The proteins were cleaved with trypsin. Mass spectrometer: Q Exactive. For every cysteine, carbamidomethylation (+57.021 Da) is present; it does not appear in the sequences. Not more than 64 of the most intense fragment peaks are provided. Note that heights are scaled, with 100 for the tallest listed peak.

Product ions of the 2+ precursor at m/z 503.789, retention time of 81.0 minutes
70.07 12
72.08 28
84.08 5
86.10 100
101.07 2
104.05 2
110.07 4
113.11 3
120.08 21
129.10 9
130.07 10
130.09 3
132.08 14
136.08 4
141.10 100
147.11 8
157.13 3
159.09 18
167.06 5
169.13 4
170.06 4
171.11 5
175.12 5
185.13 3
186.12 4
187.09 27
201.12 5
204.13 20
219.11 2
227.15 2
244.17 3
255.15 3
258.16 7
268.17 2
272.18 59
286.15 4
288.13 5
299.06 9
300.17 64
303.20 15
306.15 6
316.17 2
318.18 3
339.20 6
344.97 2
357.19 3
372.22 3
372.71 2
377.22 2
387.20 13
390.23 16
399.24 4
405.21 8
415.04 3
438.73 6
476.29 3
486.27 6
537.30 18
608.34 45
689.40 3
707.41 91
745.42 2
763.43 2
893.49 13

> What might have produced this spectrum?
1) LWVAFSVGK (99%)

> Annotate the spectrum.
72.08,immonium V
84.08,immonium K-NH3
86.10,immonium L/I
120.08,immonium F
129.10,y1-H2O
130.09,y1-NH3
147.11,y1
159.09,immonium W
171.11,internal VA
186.12,y2-H2O
204.13,y2
219.11,internal AF
258.16,internal WV-CO
272.18,a2
286.15,internal WV
288.13,internal AFS-H2O
300.17,b2
303.20,y3
306.15,internal AFS
318.18,internal VAF
357.19,internal WVA
372.22,y4-H2O
390.23,y4
399.24,b3
405.21,internal VAFS
438.73,y8-NH3(2+)
537.30,y5
608.34,y6
689.40,y7-H2O
707.41,y7
893.49,y8